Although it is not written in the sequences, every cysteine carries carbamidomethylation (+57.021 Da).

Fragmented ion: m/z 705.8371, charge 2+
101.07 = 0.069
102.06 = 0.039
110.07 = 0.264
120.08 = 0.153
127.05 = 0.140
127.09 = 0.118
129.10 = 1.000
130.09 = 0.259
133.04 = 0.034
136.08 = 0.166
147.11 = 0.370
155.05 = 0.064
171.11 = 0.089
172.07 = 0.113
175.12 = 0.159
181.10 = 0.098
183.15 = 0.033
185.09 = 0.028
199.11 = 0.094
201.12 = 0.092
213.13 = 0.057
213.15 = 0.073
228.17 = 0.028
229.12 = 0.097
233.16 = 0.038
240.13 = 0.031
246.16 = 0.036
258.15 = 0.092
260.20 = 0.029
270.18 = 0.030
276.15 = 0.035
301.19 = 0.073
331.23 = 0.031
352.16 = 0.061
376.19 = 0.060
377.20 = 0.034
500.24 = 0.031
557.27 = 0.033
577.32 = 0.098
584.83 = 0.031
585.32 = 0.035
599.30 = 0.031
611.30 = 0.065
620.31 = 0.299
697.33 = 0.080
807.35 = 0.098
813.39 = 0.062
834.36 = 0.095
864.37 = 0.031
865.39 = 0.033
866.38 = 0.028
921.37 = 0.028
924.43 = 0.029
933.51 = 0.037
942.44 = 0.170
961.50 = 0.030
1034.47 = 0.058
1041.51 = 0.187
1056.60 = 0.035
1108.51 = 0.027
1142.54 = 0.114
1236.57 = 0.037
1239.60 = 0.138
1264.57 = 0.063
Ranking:
1. GNPTVEVDVTTEK with a sodium ion in place of a proton (+21.982 Da); the site is not settled - 90%
Protein match: Enolase (DPMN_159151, A0A9D4IQG2)
Location: 16-28
Measured neutral mass: 1409.660 Da
Ion assignments:
y1-18	129.10
y1	147.11
y11^2	620.31
y1-17	130.09
y9	1041.51
y8	942.44
y11	1239.60
y10	1142.54
b2	172.07
PT-18 internal	181.10
y5	577.32
VE internal	229.12
b8	834.36
PT internal	199.11
TV internal	201.12
y2-18	258.15
PT-28 internal	171.11
precursor-17^2	697.33
y11-18^2	611.30
b2-17	155.05
b12	1264.57
y7	813.39
b4-18	352.16
b10	1034.47
imm. E	102.06
a12	1236.57
y2	276.15
y3	377.20
y8-18	924.43

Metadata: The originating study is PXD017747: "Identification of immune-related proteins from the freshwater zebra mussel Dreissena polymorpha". The biological source of the sample is Dreissena polymorpha. Digestion enzyme: trypsin. Data acquired on Q Exactive HF.